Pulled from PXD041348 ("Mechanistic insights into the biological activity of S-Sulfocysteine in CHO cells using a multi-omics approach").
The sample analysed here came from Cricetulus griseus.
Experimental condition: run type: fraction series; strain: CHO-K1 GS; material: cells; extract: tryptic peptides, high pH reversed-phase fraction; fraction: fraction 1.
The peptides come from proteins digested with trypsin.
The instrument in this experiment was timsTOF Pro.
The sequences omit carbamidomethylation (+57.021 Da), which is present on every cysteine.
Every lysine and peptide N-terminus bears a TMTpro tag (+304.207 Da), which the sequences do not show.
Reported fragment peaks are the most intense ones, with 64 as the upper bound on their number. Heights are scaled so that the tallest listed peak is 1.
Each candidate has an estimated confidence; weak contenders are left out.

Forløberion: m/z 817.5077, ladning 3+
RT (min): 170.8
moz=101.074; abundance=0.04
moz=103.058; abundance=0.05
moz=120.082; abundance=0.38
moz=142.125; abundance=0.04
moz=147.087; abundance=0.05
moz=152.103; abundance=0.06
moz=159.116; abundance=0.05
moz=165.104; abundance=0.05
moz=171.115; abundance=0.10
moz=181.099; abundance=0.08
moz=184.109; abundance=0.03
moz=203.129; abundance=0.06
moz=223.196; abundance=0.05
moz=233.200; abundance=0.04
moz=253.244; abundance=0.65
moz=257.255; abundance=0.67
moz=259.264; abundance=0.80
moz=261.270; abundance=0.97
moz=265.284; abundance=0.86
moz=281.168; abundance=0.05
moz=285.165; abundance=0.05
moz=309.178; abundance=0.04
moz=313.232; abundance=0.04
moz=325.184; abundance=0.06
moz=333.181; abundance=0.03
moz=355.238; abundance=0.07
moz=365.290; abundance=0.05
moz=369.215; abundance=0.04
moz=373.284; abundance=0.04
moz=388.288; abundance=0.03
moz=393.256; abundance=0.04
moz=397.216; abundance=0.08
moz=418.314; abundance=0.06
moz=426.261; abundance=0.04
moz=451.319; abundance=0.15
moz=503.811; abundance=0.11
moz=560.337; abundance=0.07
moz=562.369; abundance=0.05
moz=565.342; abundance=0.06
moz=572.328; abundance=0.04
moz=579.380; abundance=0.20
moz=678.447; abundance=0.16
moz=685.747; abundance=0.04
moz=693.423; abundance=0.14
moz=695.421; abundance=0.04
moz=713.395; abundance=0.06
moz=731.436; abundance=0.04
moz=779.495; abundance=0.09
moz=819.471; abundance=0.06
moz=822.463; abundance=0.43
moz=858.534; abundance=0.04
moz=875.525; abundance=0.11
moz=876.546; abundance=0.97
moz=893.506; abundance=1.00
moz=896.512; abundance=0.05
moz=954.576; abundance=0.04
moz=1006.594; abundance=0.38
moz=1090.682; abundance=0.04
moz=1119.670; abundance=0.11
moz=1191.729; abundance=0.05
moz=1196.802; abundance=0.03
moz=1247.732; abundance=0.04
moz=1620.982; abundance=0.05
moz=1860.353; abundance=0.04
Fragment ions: 451.32 y1, 579.38 y2, 678.45 y3, 779.50 y4, 876.55 y5, 1090.68 y7, 693.42 b3, 822.46 b4, 893.51 b5, 1006.59 b6, 1119.67 b7, 1247.73 b8, 858.53 y5-H2O, 120.08 immonium F
Leading candidate: IFQEALIQITLPTVQK (prob. 0.90)
Modified residues: only the fixed ones
Molecular formula: C102[13C]14H194N22[15N]4O30
Calculated mass: 2449.4805 Da
Precursor mass error: +8.5 ppm
Protein match: Niban apoptosis regulator 1 (Niban1, G3H9S0)
Taxon: Cricetulus griseus
Precursor neutral mass: 2449.501 Da
Residues whose order the peaks leave open: I1-Q3, T10-L11